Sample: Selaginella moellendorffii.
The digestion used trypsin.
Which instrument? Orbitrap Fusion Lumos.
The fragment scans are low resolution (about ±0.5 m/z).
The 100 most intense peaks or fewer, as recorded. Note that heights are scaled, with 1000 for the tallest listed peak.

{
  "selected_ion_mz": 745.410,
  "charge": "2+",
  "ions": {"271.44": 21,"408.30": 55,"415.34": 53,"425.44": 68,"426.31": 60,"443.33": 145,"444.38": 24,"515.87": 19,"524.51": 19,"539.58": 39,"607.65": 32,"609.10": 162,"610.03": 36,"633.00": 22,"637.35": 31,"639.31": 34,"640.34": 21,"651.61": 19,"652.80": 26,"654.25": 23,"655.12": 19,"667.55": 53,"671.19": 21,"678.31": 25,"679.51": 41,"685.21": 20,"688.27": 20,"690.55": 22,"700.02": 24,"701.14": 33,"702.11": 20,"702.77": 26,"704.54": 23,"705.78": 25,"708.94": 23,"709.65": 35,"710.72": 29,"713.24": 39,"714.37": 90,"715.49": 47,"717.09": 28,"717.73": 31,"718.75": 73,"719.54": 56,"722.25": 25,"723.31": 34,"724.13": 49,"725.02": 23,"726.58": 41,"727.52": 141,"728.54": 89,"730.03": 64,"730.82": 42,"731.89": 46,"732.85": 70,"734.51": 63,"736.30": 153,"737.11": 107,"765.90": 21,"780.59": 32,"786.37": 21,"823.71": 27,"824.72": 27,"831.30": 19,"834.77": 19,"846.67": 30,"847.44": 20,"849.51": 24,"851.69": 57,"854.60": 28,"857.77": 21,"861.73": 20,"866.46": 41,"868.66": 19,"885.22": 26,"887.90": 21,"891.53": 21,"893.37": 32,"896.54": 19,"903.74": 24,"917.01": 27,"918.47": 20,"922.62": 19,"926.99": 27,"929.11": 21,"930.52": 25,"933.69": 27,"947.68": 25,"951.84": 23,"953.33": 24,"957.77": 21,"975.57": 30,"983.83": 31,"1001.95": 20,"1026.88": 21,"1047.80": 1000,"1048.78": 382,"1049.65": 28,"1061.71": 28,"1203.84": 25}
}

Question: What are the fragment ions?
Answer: 539.58 (y5), 667.55 (y6), 780.59 (y7), 851.69 (y8), 1047.80 (y10), 1203.84 (y12), 443.33 (b5), 823.71 (b9), 425.44 (b5-H2O), 415.34 (a5), 736.30 (prec-H2O++), 444.38 (b5 iso1), 1048.78 (y10 iso1)

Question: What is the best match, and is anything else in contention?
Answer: ATNGVPVALQGQVVH
Probability correct: 0.95

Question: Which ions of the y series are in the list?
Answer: y5, y6, y7, y8, y10 and y12.